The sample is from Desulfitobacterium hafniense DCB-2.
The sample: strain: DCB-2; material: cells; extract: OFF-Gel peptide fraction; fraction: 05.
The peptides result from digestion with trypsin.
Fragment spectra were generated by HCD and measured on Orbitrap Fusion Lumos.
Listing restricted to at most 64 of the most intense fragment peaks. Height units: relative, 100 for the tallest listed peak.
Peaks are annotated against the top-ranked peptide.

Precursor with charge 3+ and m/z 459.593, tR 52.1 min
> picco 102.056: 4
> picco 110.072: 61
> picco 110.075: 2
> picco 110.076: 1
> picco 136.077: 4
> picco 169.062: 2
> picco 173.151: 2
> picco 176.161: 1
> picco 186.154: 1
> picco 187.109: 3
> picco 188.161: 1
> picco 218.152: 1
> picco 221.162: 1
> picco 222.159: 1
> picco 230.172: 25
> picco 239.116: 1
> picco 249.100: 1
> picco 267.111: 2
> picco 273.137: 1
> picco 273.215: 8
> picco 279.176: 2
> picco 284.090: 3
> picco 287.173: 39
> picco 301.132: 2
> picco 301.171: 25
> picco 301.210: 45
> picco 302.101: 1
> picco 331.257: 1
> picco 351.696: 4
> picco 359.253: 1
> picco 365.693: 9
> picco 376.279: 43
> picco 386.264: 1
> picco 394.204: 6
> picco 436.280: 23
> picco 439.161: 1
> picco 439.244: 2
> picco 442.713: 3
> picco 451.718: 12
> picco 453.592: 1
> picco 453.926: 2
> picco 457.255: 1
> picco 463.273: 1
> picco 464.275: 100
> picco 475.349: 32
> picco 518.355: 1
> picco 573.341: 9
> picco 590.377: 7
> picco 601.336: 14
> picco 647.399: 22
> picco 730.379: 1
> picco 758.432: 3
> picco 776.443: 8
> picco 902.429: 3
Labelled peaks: 376.279: y1 | 475.349: y2 | 590.377: y3 | 647.399: y4 | 776.443: y5 | 457.255: y6 2+ | 301.210: b1 | 464.275: b2 | 601.336: b3 | 301.171: b3 2+ | 730.379: b4 | 365.693: b4 2+ | 394.204: b5 2+ | 902.429: b6 | 451.718: b6 2+ | 359.253: y1-NH3 | 758.432: y5-H2O | 442.713: b6-H2O 2+ | 273.215: a1 | 436.280: a2 | 573.341: a3 | 453.592: precursor-H2O 3+ | 239.116: int(HE-CO) | 249.100: int(HE-H2O) | 267.111: int(HE) | 273.137: int(YH-CO) | 284.090: int(EGD-H2O) | 301.132: int(YH) | 302.101: int(EGD) | 439.161: int(HEGD) | 102.056: Imm-E | 110.072: Imm-H | 136.077: Imm-Y | 230.172: intact tag | 453.926: precursor-H2O 3+ isotope
Top candidate: [+229.1629]-AYHEGDVK[+229.1629] (99%)
PTMs: a TMT 6/10/11-plex tag on the N-terminus and a TMT 6/10/11-plex tag on K8 | Formula: C56[13C]8H99N13[15N]2O18 | Share of listed intensity explained: 88% | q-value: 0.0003 | Source protein: Methyl-accepting chemotaxis sensory transducer (Dhaf_4430, B8FVN3) | Position in protein: 601-608 | Protein's organism: Desulfitobacterium hafniense